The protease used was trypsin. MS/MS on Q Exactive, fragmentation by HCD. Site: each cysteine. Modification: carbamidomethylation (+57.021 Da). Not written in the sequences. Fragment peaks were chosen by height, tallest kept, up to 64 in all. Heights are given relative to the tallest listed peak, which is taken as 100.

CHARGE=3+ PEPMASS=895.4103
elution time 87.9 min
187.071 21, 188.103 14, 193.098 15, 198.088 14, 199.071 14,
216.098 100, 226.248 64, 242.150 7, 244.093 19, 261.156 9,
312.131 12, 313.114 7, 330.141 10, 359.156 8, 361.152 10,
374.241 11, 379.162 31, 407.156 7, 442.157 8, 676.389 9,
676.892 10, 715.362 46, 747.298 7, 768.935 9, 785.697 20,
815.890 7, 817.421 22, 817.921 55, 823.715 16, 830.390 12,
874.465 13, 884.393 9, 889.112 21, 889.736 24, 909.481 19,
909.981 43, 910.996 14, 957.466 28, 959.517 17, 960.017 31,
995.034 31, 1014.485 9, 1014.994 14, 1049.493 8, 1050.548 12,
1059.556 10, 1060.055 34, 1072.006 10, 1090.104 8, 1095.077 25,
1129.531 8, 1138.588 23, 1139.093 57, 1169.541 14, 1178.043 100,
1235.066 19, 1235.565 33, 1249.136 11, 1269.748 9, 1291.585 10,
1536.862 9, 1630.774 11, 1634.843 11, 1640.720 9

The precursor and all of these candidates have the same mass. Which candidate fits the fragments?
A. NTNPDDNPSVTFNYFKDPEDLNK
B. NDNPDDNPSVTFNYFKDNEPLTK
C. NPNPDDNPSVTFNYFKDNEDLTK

Select A (NTNPDDNPSVTFNYFKDPEDLNK).

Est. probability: 0.99
Peak assignments: a2 = 188.103; b2-H2O = 198.088; b2-NH3 = 199.071; b2 = 216.098; y2 = 261.156; b3-H2O = 312.131; b3-NH3 = 313.114; b3 = 330.141; y3 = 374.241; NPDD internal = 442.157; y6 = 715.362; y20^3 = 785.697; y13^2 = 815.890; y21^3 = 823.715; y7 = 830.390; parent-NH3^3 = 889.736; y16^2 = 957.466; y17^2 = 1014.485; y17^2 13C = 1014.994; y18^2 = 1072.006; y20^2 = 1178.043; y21^2 = 1235.066; y21^2 13C = 1235.565; y13 = 1630.774